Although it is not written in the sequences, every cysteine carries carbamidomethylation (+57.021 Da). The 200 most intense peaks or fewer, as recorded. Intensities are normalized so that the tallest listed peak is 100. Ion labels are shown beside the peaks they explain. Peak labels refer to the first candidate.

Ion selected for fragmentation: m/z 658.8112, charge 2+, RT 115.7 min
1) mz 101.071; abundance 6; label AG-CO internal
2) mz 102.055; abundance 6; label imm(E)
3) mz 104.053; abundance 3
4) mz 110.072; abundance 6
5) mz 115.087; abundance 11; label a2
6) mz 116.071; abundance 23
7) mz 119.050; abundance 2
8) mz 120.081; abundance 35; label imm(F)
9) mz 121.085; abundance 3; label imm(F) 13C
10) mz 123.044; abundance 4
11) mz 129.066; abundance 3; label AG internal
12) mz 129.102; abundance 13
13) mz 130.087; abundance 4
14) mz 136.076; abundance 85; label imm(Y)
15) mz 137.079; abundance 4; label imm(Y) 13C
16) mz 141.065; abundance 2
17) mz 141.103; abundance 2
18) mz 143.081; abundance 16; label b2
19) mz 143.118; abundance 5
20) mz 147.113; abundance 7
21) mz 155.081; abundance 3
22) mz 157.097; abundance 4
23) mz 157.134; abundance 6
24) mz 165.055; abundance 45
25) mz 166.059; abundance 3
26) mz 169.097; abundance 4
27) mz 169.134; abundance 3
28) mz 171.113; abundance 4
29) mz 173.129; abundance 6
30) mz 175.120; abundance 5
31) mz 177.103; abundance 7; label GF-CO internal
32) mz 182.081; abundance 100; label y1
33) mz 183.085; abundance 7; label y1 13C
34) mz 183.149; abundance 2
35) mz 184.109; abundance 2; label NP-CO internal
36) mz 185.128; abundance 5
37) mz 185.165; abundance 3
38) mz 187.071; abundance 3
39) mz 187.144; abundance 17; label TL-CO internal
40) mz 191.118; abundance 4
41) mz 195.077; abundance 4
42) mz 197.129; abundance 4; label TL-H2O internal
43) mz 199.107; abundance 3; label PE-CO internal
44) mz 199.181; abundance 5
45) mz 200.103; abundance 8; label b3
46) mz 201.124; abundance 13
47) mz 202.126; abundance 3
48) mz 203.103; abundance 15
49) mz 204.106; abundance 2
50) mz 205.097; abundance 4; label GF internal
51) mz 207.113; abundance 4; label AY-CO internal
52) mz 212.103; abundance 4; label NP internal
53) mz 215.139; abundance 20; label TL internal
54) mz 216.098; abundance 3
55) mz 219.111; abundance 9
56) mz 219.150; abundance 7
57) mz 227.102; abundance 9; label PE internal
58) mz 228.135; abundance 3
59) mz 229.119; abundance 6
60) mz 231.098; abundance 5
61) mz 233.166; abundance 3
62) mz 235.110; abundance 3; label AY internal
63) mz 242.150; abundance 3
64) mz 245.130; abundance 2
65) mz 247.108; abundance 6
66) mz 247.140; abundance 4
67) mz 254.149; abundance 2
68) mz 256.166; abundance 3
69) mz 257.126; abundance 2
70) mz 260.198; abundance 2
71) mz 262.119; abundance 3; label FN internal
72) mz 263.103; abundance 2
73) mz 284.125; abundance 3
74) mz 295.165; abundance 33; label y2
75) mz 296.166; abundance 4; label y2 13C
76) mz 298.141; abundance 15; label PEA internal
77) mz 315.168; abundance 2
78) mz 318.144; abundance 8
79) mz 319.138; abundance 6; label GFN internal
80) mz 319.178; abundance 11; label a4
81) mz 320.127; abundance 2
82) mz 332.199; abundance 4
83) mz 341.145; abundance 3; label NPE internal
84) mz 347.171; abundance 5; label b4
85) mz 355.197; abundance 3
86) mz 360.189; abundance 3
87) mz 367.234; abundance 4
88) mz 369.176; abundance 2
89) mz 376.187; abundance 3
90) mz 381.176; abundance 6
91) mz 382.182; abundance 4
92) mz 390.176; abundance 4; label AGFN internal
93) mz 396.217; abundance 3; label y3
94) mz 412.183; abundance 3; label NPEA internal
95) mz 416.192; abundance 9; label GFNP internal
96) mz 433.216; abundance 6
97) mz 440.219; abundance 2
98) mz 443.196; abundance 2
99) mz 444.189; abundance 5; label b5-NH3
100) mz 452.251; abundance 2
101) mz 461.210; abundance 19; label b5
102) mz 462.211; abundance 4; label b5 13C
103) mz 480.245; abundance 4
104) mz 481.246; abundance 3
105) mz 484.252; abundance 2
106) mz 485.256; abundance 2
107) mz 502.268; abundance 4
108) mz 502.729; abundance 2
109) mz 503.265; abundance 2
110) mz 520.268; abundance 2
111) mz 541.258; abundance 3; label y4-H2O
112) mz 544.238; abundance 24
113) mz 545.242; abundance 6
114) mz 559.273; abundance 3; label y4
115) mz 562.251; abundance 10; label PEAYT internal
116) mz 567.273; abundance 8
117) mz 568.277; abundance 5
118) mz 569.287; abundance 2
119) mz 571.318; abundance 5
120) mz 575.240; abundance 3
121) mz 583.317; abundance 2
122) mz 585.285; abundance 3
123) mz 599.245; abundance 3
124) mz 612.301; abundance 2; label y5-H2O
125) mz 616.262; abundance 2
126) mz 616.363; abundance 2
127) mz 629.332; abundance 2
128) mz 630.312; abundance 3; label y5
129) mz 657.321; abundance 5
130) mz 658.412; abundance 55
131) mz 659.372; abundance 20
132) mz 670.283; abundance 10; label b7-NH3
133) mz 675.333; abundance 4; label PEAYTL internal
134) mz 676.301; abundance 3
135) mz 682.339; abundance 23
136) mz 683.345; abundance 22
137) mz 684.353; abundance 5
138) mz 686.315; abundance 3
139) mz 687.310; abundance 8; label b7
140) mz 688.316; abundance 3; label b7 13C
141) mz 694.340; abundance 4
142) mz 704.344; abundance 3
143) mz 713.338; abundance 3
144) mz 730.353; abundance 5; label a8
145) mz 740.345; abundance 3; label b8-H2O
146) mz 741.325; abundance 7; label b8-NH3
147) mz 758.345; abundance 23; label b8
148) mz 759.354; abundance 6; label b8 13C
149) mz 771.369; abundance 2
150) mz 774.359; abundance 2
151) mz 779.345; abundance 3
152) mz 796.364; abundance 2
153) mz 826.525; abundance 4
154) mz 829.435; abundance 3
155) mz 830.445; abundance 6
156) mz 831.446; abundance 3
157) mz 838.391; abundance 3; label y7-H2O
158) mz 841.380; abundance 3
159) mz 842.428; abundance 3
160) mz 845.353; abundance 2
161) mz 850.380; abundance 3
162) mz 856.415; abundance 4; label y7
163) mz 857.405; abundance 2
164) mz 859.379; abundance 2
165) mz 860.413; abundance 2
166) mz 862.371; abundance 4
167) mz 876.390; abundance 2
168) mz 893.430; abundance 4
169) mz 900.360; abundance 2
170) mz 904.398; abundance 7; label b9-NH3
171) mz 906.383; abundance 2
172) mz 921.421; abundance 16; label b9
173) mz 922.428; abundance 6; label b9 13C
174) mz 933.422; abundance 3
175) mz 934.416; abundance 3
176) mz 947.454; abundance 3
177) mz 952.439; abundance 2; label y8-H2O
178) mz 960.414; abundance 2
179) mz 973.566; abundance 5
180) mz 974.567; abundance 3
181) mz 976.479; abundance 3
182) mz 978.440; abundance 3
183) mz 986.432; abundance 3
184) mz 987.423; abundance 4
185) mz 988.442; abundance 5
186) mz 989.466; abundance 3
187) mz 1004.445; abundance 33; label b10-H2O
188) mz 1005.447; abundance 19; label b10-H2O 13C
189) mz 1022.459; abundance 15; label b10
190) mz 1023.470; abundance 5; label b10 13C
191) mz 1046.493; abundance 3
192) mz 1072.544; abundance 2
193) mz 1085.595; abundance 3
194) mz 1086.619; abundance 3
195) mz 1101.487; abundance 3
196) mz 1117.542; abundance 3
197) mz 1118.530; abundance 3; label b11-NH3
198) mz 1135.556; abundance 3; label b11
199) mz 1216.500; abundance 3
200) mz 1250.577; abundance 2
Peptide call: AAGFNPEAYTLY (very high, 99%)
Modified residues: none; Elemental formula: C62H85N13O19; Explained intensity: 50%; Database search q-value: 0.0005; Precursor neutral mass: 1315.608 Da; Termini: one end was not made by the enzyme; Stretches of unproven order: P6-E7

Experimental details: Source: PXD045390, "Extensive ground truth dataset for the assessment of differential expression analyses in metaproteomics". The protease here was trypsin. Run on Orbitrap Exploris 480, fragmented with HCD.